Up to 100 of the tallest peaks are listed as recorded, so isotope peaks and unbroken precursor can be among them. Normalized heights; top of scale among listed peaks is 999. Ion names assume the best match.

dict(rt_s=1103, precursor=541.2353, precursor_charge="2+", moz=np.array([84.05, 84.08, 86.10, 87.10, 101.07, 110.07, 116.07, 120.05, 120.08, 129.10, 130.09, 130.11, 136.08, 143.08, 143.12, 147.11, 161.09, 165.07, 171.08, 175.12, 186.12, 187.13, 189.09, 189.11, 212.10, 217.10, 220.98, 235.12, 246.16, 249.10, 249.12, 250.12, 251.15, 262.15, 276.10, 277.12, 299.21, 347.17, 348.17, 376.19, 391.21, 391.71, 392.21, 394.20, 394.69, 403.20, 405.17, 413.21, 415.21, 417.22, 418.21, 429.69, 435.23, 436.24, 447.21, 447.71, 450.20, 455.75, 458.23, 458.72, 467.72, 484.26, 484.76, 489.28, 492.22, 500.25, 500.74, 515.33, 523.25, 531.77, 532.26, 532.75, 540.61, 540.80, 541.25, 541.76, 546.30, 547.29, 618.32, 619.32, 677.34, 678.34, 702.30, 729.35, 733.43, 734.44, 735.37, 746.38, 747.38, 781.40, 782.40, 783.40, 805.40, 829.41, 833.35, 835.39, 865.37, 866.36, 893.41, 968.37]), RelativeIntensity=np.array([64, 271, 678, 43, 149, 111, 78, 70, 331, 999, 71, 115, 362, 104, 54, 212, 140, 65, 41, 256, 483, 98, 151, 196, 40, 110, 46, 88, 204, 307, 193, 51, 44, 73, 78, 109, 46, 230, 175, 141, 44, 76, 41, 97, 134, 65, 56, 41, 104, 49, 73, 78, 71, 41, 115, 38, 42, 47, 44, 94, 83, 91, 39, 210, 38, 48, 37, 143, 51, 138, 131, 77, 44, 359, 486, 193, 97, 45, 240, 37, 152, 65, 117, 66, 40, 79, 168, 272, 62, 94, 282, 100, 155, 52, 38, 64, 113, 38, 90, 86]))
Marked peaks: 147.11 (y1) | 413.21 (y3) | 702.30 (y6) | 865.37 (y7) | 968.37 (y8) | 217.10 (b2) | 129.10 (y1-H2O) | 130.09 (y1-NH3) | 189.11 (a2) | 84.05 (imm(E-H2O)) | 84.08 (imm(K-NH3)) | 86.10 (imm(L/I)) | 110.07 (imm(H)) | 136.08 (imm(Y)) | 87.10 (imm(L/I) iso1) | 130.11 (y1-H2O iso1) | 866.36 (y7 iso1)
Candidate: LCYSSDHEK (confidence 99%)
Elemental formula: C45H68N12O17S; Calculated mass: 1080.4546 Da; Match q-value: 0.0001; Source protein: Glutathione S-transferase Mu 3 (GSTM3, P21266); Protein's organism: Homo sapiens; Observed mass: 1080.456 Da

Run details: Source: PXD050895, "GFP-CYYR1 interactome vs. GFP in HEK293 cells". The sample was taken from Homo sapiens. Experimental condition: strain: HEK293; material: cell lysate; extract: GFP-Trap affinity pull-down. Proteolysis was carried out with trypsin. Fragmentation was carried out by HCD, with Q Exactive HF-X as the instrument.